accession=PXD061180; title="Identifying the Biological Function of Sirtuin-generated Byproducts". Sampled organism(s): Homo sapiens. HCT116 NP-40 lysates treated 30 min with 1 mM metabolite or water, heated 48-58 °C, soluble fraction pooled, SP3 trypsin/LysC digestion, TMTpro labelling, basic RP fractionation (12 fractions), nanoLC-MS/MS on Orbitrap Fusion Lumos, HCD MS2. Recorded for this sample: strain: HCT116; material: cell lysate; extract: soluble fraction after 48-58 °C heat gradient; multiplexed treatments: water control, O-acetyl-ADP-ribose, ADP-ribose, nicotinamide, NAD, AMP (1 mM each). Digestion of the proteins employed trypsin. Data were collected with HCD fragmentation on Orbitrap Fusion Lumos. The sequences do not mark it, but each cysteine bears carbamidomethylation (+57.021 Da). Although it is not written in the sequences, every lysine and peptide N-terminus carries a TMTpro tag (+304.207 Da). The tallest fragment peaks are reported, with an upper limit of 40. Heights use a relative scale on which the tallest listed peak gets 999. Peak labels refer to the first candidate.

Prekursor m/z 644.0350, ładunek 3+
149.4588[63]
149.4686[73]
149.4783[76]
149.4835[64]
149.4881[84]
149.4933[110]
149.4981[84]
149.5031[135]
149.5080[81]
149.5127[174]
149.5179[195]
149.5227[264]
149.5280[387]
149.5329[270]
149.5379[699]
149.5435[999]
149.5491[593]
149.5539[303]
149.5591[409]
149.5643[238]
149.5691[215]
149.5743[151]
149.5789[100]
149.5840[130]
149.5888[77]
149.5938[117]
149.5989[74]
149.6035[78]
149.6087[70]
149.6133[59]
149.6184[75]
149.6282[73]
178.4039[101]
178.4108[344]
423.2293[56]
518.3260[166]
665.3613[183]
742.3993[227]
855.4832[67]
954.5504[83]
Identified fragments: {"742.3993": "y6", "855.4832": "y7", "954.5504": "y8", "518.3260": "b2", "665.3613": "b3"}
Match: NVM(+15.99)PTLVIPAHYVR (0.90)
Elemental formula: C82[13C]7H145N21[15N]2O22S | Calculated mass: 1929.0831 Da | Precursor mass error: +0.0 ppm | Intensity explained: 9% | Bonds covered: 5 of 13 | Order not fixed by the main ion series: N1-V2, P4-L6, P9-R14